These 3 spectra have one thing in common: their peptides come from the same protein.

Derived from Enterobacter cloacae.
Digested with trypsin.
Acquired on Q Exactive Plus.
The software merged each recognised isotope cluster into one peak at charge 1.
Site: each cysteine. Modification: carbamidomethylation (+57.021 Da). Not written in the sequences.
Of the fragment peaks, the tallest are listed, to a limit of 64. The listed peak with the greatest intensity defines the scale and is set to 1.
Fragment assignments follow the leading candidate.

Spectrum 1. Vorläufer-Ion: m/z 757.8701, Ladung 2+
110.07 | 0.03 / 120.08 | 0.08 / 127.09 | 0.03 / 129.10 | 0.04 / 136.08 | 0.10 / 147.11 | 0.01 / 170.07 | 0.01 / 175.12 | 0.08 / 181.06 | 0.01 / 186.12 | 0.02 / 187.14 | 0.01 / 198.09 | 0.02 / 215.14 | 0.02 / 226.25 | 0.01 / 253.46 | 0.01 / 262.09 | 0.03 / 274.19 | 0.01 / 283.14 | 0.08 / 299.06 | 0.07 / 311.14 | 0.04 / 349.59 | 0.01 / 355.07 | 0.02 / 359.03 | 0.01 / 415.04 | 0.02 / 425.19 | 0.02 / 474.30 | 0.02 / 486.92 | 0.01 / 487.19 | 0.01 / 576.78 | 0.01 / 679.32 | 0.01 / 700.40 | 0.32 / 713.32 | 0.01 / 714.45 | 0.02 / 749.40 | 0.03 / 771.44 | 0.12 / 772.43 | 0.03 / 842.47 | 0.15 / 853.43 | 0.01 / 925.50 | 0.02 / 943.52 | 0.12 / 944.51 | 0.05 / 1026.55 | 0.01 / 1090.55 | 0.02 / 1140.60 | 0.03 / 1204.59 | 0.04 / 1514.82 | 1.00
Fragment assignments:
y1 +R: 175.12
y2 +V: 274.19
y4 +SL: 474.30
y6 +PE: 700.40
y7 +A: 771.44
y8 +A: 842.47
y9 +T: 943.52
y10 +M(ox): 1090.55
y11 +N: 1204.59
b2 +FY: 311.14
b3 +N: 425.19
y9-H2O: 925.50
y10-CH4SO: 1026.55
a2: 283.14
internal NM(ox): 262.09
immonium F: 120.08
immonium Y: 136.08
Putative peptide: FYNM(ox)TAAPESLVR
Confidence: very strong, 99%

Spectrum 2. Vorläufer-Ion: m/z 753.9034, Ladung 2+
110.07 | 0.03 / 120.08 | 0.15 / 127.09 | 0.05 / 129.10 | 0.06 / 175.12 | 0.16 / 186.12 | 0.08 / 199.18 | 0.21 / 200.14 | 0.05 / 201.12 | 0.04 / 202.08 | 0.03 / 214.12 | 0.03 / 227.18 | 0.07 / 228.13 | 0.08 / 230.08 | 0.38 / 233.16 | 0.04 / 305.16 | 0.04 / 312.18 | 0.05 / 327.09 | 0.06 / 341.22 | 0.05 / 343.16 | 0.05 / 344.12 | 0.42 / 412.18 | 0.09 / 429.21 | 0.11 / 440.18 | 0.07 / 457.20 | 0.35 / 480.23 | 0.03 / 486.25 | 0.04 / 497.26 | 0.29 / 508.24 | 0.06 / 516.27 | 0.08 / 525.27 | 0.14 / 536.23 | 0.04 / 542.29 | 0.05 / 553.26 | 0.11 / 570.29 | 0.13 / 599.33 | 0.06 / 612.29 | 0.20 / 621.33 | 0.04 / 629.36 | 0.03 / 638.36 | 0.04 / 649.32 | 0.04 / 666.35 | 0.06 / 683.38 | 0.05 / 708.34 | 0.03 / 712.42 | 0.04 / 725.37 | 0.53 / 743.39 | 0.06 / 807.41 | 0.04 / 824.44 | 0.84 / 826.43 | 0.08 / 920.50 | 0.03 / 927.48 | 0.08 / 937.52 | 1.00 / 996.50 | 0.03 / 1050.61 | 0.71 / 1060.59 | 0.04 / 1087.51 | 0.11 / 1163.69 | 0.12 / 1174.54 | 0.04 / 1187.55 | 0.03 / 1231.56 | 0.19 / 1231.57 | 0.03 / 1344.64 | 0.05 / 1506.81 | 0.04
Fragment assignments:
y1 +R: 175.12
y2 +H: 312.18
y4 +NA: 497.26
y5 +D: 612.29
y6 +L: 725.37
y7 +V: 824.44
y8 +L: 937.52
y9 +L: 1050.61
y10 +L: 1163.69
b2 +ND: 230.08
b3 +N: 344.12
b4 +L: 457.20
b5 +L: 570.29
b6 +L: 683.38
y4-NH3: 480.23
y6-NH3: 708.34
y7-NH3: 807.41
y8-NH3: 920.50
b3-NH3: 327.09
b4-NH3: 440.18
b5-NH3: 553.26
b6-NH3: 666.35
a2: 202.08
a4: 429.21
a5: 542.29
precursor: 1506.81
internal LL-CO: 199.18
internal NL-CO: 200.14
internal LL: 227.18
internal NL: 228.13
internal NLL: 341.22
internal DNL: 343.16
immonium H: 110.07
Putative peptide: NDNLLLVLDNAHR
Confidence: very strong, 99%

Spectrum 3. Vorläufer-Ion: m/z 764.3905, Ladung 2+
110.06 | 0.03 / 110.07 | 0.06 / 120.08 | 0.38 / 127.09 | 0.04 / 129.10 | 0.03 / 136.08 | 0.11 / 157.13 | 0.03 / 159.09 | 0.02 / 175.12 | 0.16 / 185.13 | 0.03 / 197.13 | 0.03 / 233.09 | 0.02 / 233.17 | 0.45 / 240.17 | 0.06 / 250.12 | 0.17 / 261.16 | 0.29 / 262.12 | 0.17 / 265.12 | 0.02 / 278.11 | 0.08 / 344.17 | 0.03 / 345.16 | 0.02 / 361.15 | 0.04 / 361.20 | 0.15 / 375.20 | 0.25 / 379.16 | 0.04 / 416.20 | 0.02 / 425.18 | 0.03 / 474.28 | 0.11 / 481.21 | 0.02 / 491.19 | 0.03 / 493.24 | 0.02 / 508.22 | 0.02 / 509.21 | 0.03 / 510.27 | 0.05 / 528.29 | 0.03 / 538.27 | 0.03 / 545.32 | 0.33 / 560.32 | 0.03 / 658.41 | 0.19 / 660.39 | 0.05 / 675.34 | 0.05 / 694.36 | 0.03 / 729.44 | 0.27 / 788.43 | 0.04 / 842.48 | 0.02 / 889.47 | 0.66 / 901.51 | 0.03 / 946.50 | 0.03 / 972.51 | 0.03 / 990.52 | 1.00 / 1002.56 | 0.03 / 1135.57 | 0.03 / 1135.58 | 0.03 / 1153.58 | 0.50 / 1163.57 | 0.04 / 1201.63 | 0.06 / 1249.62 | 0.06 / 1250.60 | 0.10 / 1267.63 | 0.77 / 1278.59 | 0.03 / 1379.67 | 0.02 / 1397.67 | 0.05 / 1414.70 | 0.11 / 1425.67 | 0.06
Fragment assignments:
y1 +R: 175.12
y2 +W: 361.20
y3 +L: 474.28
y4 +A: 545.32
y5 +I: 658.41
y6 +A: 729.44
y7 +C: 889.47
y8 +T: 990.52
y9 +Y: 1153.58
y10 +N: 1267.63
y11 +F: 1414.70
b2 +IF: 261.16
b3 +N: 375.20
b4 +Y: 538.27
y2-NH3: 344.17
y4-NH3: 528.29
y8-H2O: 972.51
y9-H2O: 1135.57
y10-H2O: 1249.62
y10-NH3: 1250.60
y11-NH3: 1397.67
a2: 233.17
a4: 510.27
internal AI-CO: 157.13
internal AI: 185.13
internal NY-CO: 250.12
internal FN: 262.12
internal YT: 265.12
internal NY: 278.11
internal NYT-H2O: 361.15
internal NYT: 379.16
internal CAIA: 416.20
internal FNY: 425.18
immonium F: 120.08
immonium Y: 136.08
immonium W: 159.09
Putative peptide: IFNYTCAIALWR
Confidence: very strong, 99%

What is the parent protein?
SEC-C domain-containing protein (HWQ14_16325, A0A7H8UI14).

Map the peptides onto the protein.
NDNLLLVLDNAHR (327-339), IFNYTCAIALWR (700-711), FYNMTAAPESLVR (793-805).

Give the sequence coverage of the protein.
4% of the sequence (38 out of 932 residues).